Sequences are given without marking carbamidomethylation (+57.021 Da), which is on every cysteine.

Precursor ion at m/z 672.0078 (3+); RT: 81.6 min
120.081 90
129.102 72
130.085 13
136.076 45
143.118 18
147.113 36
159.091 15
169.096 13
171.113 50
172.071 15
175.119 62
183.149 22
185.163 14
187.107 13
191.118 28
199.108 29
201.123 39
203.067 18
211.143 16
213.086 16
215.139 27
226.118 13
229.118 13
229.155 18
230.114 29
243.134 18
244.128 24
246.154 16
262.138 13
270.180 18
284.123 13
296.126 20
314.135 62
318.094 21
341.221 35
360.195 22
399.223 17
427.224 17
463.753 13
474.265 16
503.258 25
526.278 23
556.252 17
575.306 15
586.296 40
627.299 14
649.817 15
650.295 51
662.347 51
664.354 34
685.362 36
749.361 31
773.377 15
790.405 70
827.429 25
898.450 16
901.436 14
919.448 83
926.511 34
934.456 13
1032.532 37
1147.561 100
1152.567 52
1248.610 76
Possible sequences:
* AFGIHPLTAEDIVM[+15.9949]QEAR | fairly high, 90%
Error: +1.3 ppm
Bonds covered: 8 of 17
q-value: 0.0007
Neutral mass: 2013.002 Da
Order not shown by the fragments: A1-F2, G3-H5, P6-D11, Q15-E16
Assigned peaks: y1 at 175.119 | y2 at 246.154 | y4 at 503.258 | y5 at 650.295 | y6 at 749.361 | y16^2 at 898.450 | b5 at 526.278 | b11 at 1152.567 | y5-CH4SO at 586.296 | y6-CH4SO at 685.362 | a2 at 191.118 | int IVM[+15.9949] at 360.195 | int PLTAED at 627.299 | Imm-F at 120.081

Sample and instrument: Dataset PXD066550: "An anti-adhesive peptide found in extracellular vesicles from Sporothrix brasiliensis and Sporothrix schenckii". The sample comes from Sporothrix sp. Protein digestion was performed with trypsin. The measurements used Orbitrap Exploris 480 as the mass spectrometer and HCD for fragmentation.